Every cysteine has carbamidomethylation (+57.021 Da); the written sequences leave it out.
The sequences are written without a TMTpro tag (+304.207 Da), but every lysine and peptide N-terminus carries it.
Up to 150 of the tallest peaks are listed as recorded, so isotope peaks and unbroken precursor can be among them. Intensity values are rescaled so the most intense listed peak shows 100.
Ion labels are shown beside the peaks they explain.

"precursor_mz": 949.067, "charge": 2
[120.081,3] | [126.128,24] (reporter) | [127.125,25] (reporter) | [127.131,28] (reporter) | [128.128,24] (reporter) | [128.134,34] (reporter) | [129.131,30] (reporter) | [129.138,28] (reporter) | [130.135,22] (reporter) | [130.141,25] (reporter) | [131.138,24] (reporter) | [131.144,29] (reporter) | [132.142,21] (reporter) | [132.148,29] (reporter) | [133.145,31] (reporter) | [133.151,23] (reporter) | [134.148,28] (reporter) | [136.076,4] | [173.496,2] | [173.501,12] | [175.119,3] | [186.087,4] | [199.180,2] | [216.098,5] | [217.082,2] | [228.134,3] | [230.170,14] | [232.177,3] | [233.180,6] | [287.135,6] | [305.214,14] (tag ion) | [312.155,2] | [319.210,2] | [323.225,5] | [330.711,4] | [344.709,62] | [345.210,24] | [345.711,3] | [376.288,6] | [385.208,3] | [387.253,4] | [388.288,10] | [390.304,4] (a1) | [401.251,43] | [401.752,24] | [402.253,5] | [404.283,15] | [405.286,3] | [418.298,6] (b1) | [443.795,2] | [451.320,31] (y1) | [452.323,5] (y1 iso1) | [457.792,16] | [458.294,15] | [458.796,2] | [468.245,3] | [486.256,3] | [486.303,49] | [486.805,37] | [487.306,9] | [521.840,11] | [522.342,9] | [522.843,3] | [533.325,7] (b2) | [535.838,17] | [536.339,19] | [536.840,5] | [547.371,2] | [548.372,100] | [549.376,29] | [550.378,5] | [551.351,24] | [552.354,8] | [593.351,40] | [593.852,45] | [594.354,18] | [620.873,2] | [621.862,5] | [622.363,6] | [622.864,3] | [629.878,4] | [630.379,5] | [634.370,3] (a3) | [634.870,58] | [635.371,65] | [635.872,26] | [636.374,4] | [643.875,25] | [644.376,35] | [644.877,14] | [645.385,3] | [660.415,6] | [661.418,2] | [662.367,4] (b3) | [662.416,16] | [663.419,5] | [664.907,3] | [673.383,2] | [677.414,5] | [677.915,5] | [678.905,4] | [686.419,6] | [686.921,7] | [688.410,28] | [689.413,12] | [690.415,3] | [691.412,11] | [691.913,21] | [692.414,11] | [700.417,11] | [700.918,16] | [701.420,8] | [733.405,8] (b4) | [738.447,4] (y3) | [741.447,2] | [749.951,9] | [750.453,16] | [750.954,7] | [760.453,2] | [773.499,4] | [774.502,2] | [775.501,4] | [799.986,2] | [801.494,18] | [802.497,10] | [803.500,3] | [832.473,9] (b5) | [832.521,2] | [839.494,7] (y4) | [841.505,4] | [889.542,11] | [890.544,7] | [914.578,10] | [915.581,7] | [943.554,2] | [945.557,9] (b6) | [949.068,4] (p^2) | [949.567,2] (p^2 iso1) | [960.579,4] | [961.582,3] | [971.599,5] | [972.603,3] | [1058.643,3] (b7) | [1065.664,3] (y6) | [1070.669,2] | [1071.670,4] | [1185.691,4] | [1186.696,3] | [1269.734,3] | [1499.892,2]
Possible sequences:
1) IDEAVLITWTK (90%)
Formula: C76[13C]14H147N15[15N]4O24 | Theoretical neutral mass: 1896.1217 Da | From protein: Hexokinase-1 (Hk1, P05708) | Species: Rattus norvegicus
Probable second peptide in the scan: VFHLLGVDTLVVTNAAGGLNPK (3+, m/z 948.56): y2 548.372, b2 551.351, y3 662.416, b3 688.410, y4 775.501, b4 801.494, y5 832.521, y6 889.542, b5 914.578, y7 960.579, b6 971.599, b7 1070.669, b8 1185.691

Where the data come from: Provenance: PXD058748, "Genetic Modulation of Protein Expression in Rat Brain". The sample was taken from Rattus norvegicus. Sample conditions: material: whole brain. The digesting enzyme was trypsin. Peptides were fragmented with HCD and the spectra were recorded on Orbitrap Fusion.